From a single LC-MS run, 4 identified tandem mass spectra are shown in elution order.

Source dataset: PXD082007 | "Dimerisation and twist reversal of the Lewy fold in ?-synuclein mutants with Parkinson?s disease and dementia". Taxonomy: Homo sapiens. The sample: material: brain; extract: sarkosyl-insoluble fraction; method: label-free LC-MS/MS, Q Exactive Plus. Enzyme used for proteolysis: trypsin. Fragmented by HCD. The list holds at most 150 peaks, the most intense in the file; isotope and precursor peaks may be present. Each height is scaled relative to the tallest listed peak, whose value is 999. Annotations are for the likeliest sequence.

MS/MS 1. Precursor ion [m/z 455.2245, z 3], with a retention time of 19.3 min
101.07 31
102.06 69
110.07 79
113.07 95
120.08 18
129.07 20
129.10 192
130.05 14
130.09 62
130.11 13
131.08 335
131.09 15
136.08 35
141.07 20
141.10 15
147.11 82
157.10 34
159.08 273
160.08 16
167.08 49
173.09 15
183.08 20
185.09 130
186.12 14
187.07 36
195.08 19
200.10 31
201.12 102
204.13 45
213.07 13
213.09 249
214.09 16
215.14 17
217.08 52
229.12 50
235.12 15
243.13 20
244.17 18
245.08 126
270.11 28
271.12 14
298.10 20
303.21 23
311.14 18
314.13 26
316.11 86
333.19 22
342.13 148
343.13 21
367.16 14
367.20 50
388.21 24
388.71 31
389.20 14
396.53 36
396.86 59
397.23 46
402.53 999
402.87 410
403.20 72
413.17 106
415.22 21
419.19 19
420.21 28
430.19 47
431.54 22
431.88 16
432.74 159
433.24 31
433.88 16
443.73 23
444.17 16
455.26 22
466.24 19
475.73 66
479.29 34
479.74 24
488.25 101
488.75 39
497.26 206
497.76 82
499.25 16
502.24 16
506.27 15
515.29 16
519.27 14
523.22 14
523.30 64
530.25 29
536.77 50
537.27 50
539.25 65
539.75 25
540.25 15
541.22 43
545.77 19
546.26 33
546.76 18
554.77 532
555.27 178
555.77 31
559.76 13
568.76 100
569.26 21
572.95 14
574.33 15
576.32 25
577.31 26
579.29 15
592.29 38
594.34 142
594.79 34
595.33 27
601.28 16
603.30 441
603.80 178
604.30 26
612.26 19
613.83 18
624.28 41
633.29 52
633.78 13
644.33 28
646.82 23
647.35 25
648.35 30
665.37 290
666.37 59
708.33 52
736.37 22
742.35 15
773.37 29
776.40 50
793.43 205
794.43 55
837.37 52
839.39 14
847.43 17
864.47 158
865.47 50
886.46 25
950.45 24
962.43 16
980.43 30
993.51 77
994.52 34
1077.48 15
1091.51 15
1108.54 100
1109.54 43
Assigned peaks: 147.11 [y1]; 204.13 [y2]; 367.20 [y3]; 523.30 [y4]; 594.34 [y5]; 665.37 [y6]; 333.19 [y6^2+]; 793.43 [y7]; 864.47 [y8]; 432.74 [y8^2+]; 993.51 [y9]; 497.26 [y9^2+]; 1108.54 [y10]; 554.77 [y10^2+]; 603.30 [y11^2+]; 402.53 [y11^3+]; 646.82 [y12^2+]; 431.54 [y12^3+]; 159.08 [b2]; 129.10 [y1-18]; 130.09 [y1-17]; 186.12 [y2-18]; 506.27 [y4-17]; 577.31 [y5-17]; 648.35 [y6-17]; 776.40 [y7-17]; 388.71 [y7-17^2+]; 488.25 [y9-18^2+]; 1091.51 [y10-17]; 545.77 [y10-18^2+]; 546.26 [y10-17^2+]; 594.79 [y11-17^2+]; 141.07 [b2-18]; 131.08 [a2]; 157.10 [internal SP-28]; 167.08 [internal SP-18]; 185.09 [internal SP]; 200.10 [internal AQ]; 213.09 [internal PD]; 217.08 [internal DE-28]; 245.08 [internal DE]; 298.10 [internal DEA-18]; 316.11 [internal DEA]; 342.13 [internal PDE]; 413.17 [internal PDEA]; 444.17 [internal DEAQ]; 612.26 [internal PDEAQA]; 101.07 [Imm-Q]; 102.06 [Imm-E]; 136.08 [Imm-Y]; 130.11 [y1-18 isotope]; 131.09 [y1-17 isotope]; 160.08 [b2 isotope]; 214.09 [internal PD isotope]; 343.13 [internal PDE isotope]; 389.20 [y7-17^2+ isotope]; 402.87 [y11^3+ isotope]; 403.20 [y11^3+ 2nd isotope]; 431.88 [y12^3+ isotope]; 433.24 [y8^2+ isotope]; 488.75 [y9-18^2+ isotope]; 497.76 [y9^2+ isotope]; 546.76 [y10-17^2+ isotope]; 555.27 [y10^2+ isotope]; 603.80 [y11^2+ isotope]; 604.30 [y11^2+ 2nd isotope]; 666.37 [y6 isotope]; 794.43 [y7 isotope]; 865.47 [y8 isotope]; 994.52 [y9 isotope]; 1109.54 [y10 isotope]
Peptide call: ASPDEAQAARYGK
Chance of being right: 99%

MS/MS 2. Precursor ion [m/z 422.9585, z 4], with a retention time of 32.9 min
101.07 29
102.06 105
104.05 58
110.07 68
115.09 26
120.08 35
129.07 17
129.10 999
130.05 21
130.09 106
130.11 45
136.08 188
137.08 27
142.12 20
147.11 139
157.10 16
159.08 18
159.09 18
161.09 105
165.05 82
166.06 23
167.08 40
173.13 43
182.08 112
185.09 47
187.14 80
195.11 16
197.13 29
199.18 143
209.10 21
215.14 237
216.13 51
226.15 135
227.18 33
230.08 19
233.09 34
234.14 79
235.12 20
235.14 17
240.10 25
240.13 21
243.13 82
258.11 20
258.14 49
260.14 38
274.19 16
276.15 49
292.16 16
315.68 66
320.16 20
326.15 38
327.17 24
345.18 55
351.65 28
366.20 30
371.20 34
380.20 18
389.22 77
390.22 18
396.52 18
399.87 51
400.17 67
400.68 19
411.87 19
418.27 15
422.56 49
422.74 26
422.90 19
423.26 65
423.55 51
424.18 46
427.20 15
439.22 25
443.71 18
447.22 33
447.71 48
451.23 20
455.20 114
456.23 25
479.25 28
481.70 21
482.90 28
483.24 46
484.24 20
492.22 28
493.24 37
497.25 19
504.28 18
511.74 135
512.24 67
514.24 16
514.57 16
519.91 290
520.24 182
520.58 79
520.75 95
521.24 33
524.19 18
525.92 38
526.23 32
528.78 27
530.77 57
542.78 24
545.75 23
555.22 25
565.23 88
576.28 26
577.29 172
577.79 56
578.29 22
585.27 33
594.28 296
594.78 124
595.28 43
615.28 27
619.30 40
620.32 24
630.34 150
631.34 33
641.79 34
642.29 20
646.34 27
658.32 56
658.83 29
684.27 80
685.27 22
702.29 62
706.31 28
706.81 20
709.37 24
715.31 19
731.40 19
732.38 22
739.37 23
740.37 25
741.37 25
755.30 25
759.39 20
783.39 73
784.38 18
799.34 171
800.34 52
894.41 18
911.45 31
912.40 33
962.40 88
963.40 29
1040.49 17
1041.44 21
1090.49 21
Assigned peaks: 147.11 [y1]; 276.15 [y2]; 565.23 [y4]; 702.29 [y5]; 351.65 [y5^2+]; 799.34 [y6]; 400.17 [y6^2+]; 962.40 [y7]; 481.70 [y7^2+]; 1090.49 [y8]; 545.75 [y8^2+]; 594.28 [y9^2+]; 396.52 [y9^3+]; 658.32 [y10^2+]; 439.22 [y10^3+]; 482.90 [y11^3+]; 525.92 [y12^3+]; 243.13 [b2]; 129.10 [y1-18]; 130.09 [y1-17]; 258.14 [y2-18]; 585.27 [y9-18^2+]; 215.14 [a2]; 389.22 [internal PKY]; 524.19 [internal PHC(cam)E]; 102.06 [Imm-E]; 104.05 [Imm-M]; 110.07 [Imm-H]; 136.08 [Imm-Y]; 130.11 [y1-18 isotope]; 137.08 [Imm-Y isotope]; 390.22 [internal PKY isotope]; 400.68 [y6^2+ isotope]; 594.78 [y9^2+ isotope]; 595.28 [y9^2+ 2nd isotope]; 800.34 [y6 isotope]; 963.40 [y7 isotope]
Peptide call: LEMKPKYPHC(cam)EEK
Chance of being right: 99%

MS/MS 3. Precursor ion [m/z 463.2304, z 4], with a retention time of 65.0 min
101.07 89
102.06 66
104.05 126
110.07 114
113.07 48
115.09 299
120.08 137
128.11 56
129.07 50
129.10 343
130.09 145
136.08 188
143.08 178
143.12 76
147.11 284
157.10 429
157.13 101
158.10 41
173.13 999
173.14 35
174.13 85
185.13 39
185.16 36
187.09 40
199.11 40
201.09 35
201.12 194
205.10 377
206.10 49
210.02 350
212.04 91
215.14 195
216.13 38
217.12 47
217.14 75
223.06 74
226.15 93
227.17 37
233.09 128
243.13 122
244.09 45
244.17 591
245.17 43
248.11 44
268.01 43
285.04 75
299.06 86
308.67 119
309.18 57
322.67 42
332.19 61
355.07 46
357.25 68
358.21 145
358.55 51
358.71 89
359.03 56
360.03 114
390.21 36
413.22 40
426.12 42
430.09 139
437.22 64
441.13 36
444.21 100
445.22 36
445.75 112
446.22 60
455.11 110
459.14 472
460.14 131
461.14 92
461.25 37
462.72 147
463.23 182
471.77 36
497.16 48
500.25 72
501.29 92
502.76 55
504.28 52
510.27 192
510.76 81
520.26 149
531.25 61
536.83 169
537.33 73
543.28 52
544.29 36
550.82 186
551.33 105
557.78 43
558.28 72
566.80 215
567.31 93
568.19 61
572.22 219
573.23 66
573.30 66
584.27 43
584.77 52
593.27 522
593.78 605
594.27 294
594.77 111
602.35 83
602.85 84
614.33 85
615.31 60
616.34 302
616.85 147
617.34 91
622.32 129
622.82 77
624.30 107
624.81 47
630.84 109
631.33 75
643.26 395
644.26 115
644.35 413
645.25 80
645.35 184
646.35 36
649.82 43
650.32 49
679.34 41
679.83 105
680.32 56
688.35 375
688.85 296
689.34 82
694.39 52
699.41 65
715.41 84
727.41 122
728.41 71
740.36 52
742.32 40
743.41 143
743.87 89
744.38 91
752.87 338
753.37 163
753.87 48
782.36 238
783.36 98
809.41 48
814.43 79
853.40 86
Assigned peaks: 147.11 [y1]; 445.75 [y8^2+]; 510.27 [y9^2+]; 566.80 [y10^2+]; 630.84 [y11^2+]; 688.35 [y12^2+]; 752.87 [y13^2+]; 809.41 [y14^2+]; 233.09 [b2]; 129.10 [y1-18]; 130.09 [y1-17]; 437.22 [y8-17^2+]; 558.28 [y10-17^2+]; 622.32 [y11-17^2+]; 679.34 [y12-18^2+]; 679.83 [y12-17^2+]; 743.87 [y13-18^2+]; 205.10 [a2]; 463.23 [precursor^4+]; 101.07 [Imm-Q]; 102.06 [Imm-E]; 104.05 [Imm-M]; 206.10 [a2 isotope]; 510.76 [y9^2+ isotope]; 567.31 [y10^2+ isotope]; 622.82 [y11-17^2+ isotope]; 688.85 [y12^2+ isotope]; 753.37 [y13^2+ isotope]; 753.87 [y13^2+ 2nd isotope]
Peptide call: TMLEDQLEGTRARSDK
Chance of being right: 99%

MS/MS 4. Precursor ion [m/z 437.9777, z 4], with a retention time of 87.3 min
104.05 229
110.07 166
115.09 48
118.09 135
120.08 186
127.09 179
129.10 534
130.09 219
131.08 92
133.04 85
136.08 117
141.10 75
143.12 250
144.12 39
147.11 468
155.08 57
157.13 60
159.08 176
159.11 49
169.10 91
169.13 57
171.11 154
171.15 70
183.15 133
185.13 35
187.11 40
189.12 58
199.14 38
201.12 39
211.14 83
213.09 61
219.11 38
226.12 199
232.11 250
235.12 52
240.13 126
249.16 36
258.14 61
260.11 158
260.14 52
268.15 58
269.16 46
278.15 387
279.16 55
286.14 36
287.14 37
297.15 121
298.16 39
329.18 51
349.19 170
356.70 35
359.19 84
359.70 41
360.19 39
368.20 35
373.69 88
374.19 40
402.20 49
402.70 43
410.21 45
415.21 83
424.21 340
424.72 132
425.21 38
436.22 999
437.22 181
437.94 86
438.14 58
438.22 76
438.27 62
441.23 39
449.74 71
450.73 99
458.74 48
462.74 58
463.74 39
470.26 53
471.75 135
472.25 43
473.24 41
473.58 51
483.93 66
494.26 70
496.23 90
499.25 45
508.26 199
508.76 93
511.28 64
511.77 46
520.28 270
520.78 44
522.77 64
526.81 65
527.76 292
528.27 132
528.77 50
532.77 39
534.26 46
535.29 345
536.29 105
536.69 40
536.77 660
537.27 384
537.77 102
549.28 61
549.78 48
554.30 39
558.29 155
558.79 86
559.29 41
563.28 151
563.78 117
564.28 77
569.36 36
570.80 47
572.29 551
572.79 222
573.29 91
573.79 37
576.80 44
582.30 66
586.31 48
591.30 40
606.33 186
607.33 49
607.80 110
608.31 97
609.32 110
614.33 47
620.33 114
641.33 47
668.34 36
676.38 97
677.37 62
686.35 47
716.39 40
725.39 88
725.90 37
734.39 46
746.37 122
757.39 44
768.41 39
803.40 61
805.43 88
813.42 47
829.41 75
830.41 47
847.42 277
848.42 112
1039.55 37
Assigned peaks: 147.11 [y1]; 278.15 [y2]; 349.19 [y3]; 436.22 [y4]; 535.29 [y5]; 268.15 [y5^2+]; 606.33 [y6]; 677.37 [y7]; 734.39 [y8]; 805.43 [y9]; 570.80 [y12^2+]; 260.11 [b2]; 496.23 [b4]; 609.32 [b5]; 746.37 [b6]; 373.69 [b6^2+]; 847.42 [b7]; 424.21 [b7^2+]; 508.26 [b9^2+]; 536.77 [b10^2+]; 572.29 [b11^2+]; 607.80 [b12^2+]; 129.10 [y1-18]; 130.09 [y1-17]; 260.14 [y2-18]; 591.30 [b5-18]; 829.41 [b7-18]; 415.21 [b7-18^2+]; 463.74 [b8-18^2+]; 499.25 [b9-18^2+]; 527.76 [b10-18^2+]; 563.28 [b11-18^2+]; 133.04 [a1]; 232.11 [a2]; 131.08 [internal SA-28]; 141.10 [internal PA-28]; 143.12 [internal AV-28]; 159.08 [internal SA]; 159.11 [internal VS-28]; 169.10 [internal PA]; 171.11 [internal AV]; 171.15 [internal VV-28]; 187.11 [internal VS]; 199.14 [internal VV]; 226.12 [internal PAG]; 240.13 [internal AVS-18]; 258.14 [internal AVS]; 297.15 [internal PAGA]; 329.18 [internal AAVS]; 104.05 [Imm-M]; 110.07 [Imm-H]; 144.12 [internal AV-28 isotope]; 279.16 [y2 isotope]; 298.16 [internal PAGA isotope]; 374.19 [b6^2+ isotope]; 424.72 [b7^2+ isotope]; 437.22 [y4 isotope]; 508.76 [b9^2+ isotope]; 528.27 [b10-18^2+ isotope]; 528.77 [b10-18^2+ 2nd isotope]; 536.29 [y5 isotope]; 537.27 [b10^2+ isotope]; 537.77 [b10^2+ 2nd isotope]; 563.78 [b11-18^2+ isotope]; 564.28 [b11-18^2+ 2nd isotope]; 572.79 [b11^2+ isotope]; 573.29 [b11^2+ 2nd isotope]; 573.79 [b11^2+ 3rd isotope]; 607.33 [y6 isotope]; 830.41 [b7-18 isotope]; 848.42 [b7 isotope]
Peptide call: C(cam)VVHIHTPAGAAVSAMK
Chance of being right: 99%